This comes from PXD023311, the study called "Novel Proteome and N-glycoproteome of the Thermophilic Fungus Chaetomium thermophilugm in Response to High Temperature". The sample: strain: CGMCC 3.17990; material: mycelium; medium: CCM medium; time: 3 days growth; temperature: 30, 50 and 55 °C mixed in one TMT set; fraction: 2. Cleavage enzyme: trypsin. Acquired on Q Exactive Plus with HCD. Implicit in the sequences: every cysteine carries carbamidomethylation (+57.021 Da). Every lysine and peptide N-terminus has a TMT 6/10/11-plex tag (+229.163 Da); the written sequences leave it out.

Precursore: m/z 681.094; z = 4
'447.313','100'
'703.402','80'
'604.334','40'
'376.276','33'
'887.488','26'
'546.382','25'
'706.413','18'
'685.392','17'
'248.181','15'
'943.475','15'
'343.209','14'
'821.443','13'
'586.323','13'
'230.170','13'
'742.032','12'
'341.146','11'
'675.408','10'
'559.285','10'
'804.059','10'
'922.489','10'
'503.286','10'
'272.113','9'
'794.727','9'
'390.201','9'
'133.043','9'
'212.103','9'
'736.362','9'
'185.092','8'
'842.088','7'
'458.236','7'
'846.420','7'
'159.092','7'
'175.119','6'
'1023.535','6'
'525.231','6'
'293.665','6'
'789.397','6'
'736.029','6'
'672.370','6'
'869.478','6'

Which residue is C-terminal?
K, lysine.

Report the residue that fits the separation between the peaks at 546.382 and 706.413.
The interval measures 160.031 and matches cysteine (C) with carbamidomethylation, residue mass 160.031.

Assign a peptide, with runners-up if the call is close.
  CITVPSPNESQANATTDCVAK (very high)

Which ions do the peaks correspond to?
133.04 -> Imm-C(cam), 185.09 -> int PS, 212.10 -> int PN, 230.17 -> whole tag, 341.15 -> int PNE, 376.28 -> y1, 390.20 -> b1, 447.31 -> y2, 503.29 -> b2, 525.23 -> int PSPNE, 546.38 -> y3, 586.32 -> b3-H2O, 604.33 -> b3, 675.41 -> a4, 685.39 -> b4-H2O, 703.40 -> b4, 706.41 -> y4, 821.44 -> y5, 869.48 -> b6-H2O, 887.49 -> b6, 922.49 -> y6, 1023.54 -> y7

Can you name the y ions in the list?
y1, y2, y3, y4, y5, y6 and y7.

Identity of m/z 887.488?
The ion at m/z 887.488 is b6, corresponding to the first 6 residues (CITVPS), charge 1+.

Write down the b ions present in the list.
b1, b2, b3, b4 and b6.